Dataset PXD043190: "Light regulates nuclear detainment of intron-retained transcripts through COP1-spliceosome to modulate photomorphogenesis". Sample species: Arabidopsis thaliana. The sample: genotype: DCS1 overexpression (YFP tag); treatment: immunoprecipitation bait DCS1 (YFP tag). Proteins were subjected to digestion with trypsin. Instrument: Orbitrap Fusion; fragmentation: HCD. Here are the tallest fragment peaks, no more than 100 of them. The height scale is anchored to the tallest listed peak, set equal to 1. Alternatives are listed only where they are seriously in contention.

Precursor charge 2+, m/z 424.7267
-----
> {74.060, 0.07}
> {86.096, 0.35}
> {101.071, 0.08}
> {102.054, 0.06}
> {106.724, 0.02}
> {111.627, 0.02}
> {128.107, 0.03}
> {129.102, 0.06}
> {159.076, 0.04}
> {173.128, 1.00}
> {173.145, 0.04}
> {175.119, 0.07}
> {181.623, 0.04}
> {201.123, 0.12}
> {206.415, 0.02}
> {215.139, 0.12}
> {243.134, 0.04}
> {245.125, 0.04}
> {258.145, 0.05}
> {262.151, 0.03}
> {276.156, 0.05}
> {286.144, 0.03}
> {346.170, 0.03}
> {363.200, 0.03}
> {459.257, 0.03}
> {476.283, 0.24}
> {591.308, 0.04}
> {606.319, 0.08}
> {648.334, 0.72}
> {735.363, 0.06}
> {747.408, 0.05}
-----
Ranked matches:
1. TVGDLTSR | very strong, 99%
PTMs: none
Molecular formula: C34H61N11O14
Monoisotopic mass: 847.4399 Da
Mass error: -1.3 ppm
Cleavages seen: 7 of 7
Observed mass: 847.439 Da
Peptide ends: one end was not made by the enzyme
Matched peaks: 173.13 -> a2, 648.33 -> y6, 86.10 -> imm(L/I), 476.28 -> y4, 201.12 -> b2, 215.14 -> int LT, 74.06 -> a1, 175.12 -> y1, 258.15 -> b3, 747.41 -> y7, 591.31 -> y5, 245.13 -> y2-NH3, 346.17 -> y3-NH3, 459.26 -> y4-NH3, 262.15 -> y2, 363.20 -> y3